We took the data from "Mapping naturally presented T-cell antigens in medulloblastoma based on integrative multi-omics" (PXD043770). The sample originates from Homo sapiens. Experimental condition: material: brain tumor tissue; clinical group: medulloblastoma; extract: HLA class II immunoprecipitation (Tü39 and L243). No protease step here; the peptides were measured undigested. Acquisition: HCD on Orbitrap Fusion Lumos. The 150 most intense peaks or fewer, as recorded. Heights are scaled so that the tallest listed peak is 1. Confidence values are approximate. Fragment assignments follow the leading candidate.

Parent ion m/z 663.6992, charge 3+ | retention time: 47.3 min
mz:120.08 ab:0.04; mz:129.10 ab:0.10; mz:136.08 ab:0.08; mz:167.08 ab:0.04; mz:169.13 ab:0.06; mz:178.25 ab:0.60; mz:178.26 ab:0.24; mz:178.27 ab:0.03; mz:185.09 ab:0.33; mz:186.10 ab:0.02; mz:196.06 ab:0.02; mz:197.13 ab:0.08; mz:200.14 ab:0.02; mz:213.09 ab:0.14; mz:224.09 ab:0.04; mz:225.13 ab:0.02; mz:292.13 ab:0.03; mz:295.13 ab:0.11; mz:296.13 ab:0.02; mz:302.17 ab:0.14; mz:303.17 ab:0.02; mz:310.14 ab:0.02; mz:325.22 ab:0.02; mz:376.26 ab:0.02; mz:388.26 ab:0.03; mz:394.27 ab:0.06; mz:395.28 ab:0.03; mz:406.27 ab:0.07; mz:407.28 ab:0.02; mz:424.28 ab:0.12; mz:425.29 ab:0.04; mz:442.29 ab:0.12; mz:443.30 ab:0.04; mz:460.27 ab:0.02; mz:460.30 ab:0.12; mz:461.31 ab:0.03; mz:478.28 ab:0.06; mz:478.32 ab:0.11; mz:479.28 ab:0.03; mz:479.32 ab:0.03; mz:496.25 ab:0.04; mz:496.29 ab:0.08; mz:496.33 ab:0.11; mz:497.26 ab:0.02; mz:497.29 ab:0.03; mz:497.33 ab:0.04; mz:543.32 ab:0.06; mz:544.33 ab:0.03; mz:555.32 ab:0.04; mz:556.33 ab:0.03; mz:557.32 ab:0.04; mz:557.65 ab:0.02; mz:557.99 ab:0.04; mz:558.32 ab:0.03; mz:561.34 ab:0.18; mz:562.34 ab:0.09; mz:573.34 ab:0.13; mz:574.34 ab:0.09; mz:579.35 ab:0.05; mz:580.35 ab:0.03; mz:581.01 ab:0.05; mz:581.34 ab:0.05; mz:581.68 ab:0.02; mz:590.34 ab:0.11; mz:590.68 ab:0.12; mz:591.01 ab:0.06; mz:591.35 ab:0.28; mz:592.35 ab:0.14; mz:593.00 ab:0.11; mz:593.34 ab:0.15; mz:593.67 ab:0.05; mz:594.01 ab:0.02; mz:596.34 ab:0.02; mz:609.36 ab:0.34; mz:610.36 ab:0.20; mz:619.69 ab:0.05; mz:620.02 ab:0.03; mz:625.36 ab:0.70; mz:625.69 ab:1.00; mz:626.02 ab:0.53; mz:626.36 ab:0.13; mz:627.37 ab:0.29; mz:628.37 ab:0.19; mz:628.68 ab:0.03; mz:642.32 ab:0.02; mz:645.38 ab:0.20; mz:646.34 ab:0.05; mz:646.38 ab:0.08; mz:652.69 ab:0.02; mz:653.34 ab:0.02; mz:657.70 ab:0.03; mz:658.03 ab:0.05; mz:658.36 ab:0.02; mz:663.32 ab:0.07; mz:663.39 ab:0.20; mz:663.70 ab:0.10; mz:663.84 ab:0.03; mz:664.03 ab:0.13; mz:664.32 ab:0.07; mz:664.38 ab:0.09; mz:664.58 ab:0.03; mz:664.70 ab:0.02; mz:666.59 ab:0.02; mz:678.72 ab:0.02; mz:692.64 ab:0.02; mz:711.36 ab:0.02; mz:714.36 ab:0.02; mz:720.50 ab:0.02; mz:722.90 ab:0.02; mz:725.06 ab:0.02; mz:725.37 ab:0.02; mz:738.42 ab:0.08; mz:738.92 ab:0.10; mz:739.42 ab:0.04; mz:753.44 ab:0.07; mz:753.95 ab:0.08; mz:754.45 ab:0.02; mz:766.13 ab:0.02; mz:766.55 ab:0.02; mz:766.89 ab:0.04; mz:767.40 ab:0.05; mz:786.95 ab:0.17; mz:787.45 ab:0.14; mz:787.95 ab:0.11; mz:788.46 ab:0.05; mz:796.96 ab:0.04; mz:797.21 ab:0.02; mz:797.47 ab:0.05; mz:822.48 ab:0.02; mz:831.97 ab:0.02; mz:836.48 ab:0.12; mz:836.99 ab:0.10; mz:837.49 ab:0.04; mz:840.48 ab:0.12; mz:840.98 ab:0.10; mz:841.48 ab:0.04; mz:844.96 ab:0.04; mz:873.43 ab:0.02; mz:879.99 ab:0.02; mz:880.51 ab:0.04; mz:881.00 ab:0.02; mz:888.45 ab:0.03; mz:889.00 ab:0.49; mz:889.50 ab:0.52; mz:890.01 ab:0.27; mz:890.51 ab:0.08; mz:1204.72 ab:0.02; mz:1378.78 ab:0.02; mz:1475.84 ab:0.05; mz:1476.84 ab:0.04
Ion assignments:
m/z 302.17: y3
m/z 753.44: y13^2+
m/z 796.96: y14^2+
m/z 840.48: y15^2+
m/z 889.00: y16^2+
m/z 593.00: y16^3+
m/z 625.36: y17^3+
m/z 213.09: b2
m/z 310.14: b3
m/z 831.97: y15-17^2+
m/z 879.99: y16-18^2+
m/z 292.13: b3-18
m/z 185.09: a2
m/z 657.70: precursor-18^3+
m/z 658.03: precursor-17^3+
m/z 663.70: precursor^3+
m/z 325.22: internal-PVK
m/z 596.34: internal-PSSPVK
m/z 136.08: imm(Y)
m/z 186.10: a2 isotope
m/z 303.17: y3 isotope
m/z 593.34: y16^3+ isotope
m/z 593.67: y16^3+ 2nd isotope
m/z 594.01: y16^3+ 3rd isotope
m/z 625.69: y17^3+ isotope
m/z 626.02: y17^3+ 2nd isotope
m/z 626.36: y17^3+ 3rd isotope
m/z 664.03: precursor^3+ isotope
m/z 753.95: y13^2+ isotope
m/z 754.45: y13^2+ 2nd isotope
m/z 797.47: y14^2+ isotope
m/z 840.98: y15^2+ isotope
m/z 841.48: y15^2+ 2nd isotope
m/z 889.50: y16^2+ isotope
m/z 890.01: y16^2+ 2nd isotope
m/z 890.51: y16^2+ 3rd isotope
Ranking:
  DPPSSPVKGYRIVYKPVS (probable, 90%)
Chemical formula: C92H145N23O26 | Matched intensity: 42% | Protein match: Collagen alpha-1(XIV) chain (COL14A1, Q05707) | Location: 850-867 | Organism: Homo sapiens